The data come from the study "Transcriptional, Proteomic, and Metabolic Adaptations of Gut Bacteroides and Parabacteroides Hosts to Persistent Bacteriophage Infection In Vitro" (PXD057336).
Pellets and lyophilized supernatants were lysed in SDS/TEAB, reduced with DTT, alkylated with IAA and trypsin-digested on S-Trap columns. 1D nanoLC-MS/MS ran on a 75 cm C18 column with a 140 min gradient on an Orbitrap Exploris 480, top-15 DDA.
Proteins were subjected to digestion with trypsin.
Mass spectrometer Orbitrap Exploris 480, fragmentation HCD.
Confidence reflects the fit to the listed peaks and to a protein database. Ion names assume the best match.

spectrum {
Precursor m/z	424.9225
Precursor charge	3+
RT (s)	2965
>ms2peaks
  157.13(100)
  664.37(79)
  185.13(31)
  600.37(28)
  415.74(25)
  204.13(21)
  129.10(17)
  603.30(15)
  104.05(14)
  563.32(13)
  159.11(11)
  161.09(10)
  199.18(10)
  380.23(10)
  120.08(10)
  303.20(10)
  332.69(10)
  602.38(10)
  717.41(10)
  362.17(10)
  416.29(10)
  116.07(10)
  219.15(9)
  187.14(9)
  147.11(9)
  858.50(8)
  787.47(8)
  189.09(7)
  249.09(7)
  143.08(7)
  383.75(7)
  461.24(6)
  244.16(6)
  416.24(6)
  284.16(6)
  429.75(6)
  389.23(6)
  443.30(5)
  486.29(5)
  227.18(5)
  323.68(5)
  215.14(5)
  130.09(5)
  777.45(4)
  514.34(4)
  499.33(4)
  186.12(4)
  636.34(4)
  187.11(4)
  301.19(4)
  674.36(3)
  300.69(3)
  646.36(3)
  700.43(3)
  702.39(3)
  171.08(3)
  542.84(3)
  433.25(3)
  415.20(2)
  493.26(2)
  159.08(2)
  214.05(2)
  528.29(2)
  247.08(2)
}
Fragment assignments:
| m/z | ion |
|---|---|
| 147.11 | y1 |
| 244.16 | y2 |
| 443.30 | y4 |
| 514.34 | y5 |
| 301.19 | y6 2+ |
| 700.43 | y7 |
| 787.47 | y8 |
| 858.50 | y9 |
| 429.75 | y9 2+ |
| 542.84 | y11 2+ |
| 189.09 | b2 |
| 486.29 | b5 |
| 129.10 | y1-H2O |
| 130.09 | y1-NH3 |
| 171.08 | b2-H2O |
| 284.16 | b3-H2O |
| 161.09 | a2 |
Best hit: STLLASVSAAKPK, 0.90
Modifications: none | Calculated monoisotopic mass: 1271.7449 Da | Cleavages seen: 9 of 12 | Precursor neutral mass: 1271.746 Da | Residues whose order the peaks leave open: S1-T2, A10-K11
Probable second peptide in the scan: ALTM[+15.9949]LVGK/2 at m/z 424.75, with b2 185.13, y2 204.13, y3 303.20, y4 416.29, y5 563.32, y6 664.37, b7 702.39